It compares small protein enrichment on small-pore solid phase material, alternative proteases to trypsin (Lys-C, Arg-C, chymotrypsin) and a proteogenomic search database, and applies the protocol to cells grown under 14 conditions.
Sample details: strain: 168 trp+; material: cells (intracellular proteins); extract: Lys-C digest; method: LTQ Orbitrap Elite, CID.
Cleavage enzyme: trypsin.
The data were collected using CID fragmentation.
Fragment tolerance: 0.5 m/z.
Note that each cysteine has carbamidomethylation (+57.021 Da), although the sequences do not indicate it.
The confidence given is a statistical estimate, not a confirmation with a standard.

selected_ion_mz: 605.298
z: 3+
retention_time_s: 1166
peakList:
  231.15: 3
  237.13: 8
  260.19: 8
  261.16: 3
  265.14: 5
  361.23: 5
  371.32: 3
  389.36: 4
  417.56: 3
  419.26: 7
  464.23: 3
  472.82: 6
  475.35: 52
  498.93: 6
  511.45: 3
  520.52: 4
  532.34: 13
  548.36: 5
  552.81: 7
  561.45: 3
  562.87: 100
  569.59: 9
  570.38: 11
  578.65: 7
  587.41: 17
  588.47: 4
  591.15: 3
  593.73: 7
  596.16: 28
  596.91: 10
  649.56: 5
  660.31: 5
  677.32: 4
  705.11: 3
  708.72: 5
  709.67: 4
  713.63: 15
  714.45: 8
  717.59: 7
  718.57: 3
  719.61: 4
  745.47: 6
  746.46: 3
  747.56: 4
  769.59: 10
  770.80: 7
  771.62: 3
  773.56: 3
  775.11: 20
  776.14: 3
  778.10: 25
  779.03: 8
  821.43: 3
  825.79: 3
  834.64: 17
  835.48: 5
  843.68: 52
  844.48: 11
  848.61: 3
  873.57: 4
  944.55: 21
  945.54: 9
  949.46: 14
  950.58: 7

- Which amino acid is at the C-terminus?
  Lysine, i.e. K.

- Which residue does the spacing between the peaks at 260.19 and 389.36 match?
  The gap equals 129.17 and corresponds to glutamate (E), which has a residue mass of 129.04.

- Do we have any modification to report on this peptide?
  No, none.

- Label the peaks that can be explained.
  260.19 is y2 | 389.36 is y3 | 591.15 is y5 | 949.46 is y8 | 475.35 is y8²⁺ | 717.59 is y12²⁺ | 775.11 is y13²⁺ | 843.68 is y14²⁺ | 562.87 is y14³⁺ | 713.63 is b12²⁺ | 778.10 is b13²⁺ | 660.31 is y6-H2O | 950.58 is y8 iso1

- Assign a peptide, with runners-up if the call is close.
  KHDQGLWDRSSDELK (99%)

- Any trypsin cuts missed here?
  Missed sites: 2, after K1 and R9.

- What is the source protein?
  Uncharacterized protein YwhD (ywhD, P70996), residues 150 to 164.

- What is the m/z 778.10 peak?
  m/z 778.10 is assigned as b13²⁺, that is, the first 13 residues (KHDQGLWDRSSDE), charge 2+.